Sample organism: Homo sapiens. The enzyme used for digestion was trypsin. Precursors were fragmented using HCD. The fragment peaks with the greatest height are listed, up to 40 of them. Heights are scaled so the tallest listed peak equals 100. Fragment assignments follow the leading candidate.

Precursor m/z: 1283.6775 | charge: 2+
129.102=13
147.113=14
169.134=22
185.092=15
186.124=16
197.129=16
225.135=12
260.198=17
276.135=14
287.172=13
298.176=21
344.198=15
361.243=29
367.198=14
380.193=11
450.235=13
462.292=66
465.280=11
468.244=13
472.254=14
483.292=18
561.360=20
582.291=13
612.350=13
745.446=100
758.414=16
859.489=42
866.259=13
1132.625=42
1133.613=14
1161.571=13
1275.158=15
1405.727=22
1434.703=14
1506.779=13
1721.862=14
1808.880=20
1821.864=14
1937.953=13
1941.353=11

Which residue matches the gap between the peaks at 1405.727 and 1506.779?
Measured gap 101.052 versus residue mass 101.048: a match to threonine (T).

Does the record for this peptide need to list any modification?
No, nothing to report.

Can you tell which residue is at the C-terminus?
That is lysine (K).

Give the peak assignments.
* 147.113 = y1 +K
* 260.198 = y2 +I
* 361.243 = y3 +T
* 462.292 = y4 +T
* 561.360 = y5 +V
* 745.446 = y7 +PS
* 859.489 = y8 +N
* 1132.625 = y11 +SSV
* 1405.727 = y14 +SSV
* 1506.779 = y15 +T
* 1721.862 = y17 +SQ
* 186.124 = b2 +GK
* 287.172 = b3 +T
* 483.292 = b5 +PV
* 758.414 = b7 +FQ
* 1161.571 = b11
* 1434.703 = b14 +SSV
* 1821.864 = b18
* 129.102 = y1-18
* 367.198 = b4-17
* 465.280 = b5-18
* 612.350 = b6-18
* 1275.158 = p-17^2+
* 169.134 = int. PV-28
* 185.092 = int. PS
* 197.129 = int. PV
* 276.135 = int. FQ
* 298.176 = int. TPV
* 344.198 = int. PVF
* 472.254 = int. PVFQ

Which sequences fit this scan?
- GKTPVFQSSQTSSVSSVNPSVTTIK	99%

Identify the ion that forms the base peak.
m/z 745.446 corresponds to y7, i.e. the last 7 residues (PSVTTIK), charge 1+.

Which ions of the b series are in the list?
b2, b3, b5, b7, b11, b14 and b18.

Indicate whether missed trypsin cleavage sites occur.
The number of missed sites is 1: after K2.